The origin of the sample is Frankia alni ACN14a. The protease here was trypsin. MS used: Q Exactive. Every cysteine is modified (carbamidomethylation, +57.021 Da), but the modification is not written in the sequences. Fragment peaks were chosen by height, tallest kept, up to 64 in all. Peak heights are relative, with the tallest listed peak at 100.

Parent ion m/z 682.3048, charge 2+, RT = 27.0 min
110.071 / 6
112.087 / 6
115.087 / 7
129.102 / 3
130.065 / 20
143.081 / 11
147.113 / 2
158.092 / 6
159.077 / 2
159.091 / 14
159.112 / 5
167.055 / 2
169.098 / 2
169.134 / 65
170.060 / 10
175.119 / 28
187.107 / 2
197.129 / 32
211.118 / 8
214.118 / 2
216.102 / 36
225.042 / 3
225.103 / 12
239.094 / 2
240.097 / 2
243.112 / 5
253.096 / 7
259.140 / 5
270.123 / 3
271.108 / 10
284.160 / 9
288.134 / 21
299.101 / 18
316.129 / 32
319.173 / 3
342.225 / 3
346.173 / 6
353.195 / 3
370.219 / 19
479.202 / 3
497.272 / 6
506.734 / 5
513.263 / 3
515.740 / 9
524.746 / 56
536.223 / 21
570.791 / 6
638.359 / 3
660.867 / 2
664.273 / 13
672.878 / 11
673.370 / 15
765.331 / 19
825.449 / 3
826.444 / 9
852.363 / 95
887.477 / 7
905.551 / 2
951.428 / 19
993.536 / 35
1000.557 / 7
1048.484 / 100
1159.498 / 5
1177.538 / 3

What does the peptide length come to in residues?
Peptide length = 12 residues.

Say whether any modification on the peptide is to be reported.
No, none to report.

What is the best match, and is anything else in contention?
1) WEPVSTQGCGSR: 99%

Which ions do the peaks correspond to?
imm R-NH3 (112.087), y1-NH3 (158.092), imm W (159.091), internal VS-CO (159.112), internal VS-H2O (169.098), internal PV-CO (169.134), y1 (175.119), internal VS (187.107), internal PV (197.129), internal PVS (284.160), a2 (288.134), b2 (316.129), y3 (319.173), y4 (479.202), internal PVSTQ (513.263), y10-H2O++ (515.740), y10++ (524.746), y5 (536.223), y7 (765.331), y8 (852.363), y9 (951.428), y10 (1048.484)
Likely also present: AAARPAYSVLSTR [z=2] - b2 (143.081), b3 (214.118), b4 (370.219), y7 (825.449), b9 (887.477), y9 (993.536), b10 (1000.557)